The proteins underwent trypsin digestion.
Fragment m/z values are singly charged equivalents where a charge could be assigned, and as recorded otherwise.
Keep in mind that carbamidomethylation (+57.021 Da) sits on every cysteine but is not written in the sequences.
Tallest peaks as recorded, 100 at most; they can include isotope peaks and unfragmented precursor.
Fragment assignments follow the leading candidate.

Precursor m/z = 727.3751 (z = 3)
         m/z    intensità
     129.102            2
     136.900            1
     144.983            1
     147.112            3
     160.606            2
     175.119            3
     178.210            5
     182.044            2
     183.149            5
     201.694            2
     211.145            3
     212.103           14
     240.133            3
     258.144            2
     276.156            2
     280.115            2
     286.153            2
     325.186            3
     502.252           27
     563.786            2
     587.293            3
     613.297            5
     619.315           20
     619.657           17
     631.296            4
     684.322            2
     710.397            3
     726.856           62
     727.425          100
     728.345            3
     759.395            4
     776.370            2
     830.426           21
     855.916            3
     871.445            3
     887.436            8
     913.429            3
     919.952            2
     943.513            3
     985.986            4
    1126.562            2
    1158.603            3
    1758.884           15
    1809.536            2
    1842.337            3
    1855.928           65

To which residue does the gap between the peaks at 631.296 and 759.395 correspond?
gap=128.099; residue=lysine (K); residue mass=128.095

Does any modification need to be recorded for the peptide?
No modifications to list.

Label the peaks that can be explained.
mz,ion
1855.928,y17
502.252,y4
830.426,y7
619.315,y17^3+
1758.884,y16
212.103,int(PN)
183.149,a2
759.395,y6
631.296,y5
943.513,y8
325.186,b3
1158.603,y10
147.112,y1
211.145,b2
258.144,y2-18
276.156,y2
129.102,y1-18
919.952,y17-17^2+

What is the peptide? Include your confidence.
LPNPPTATTENTIAKEPEEK 99%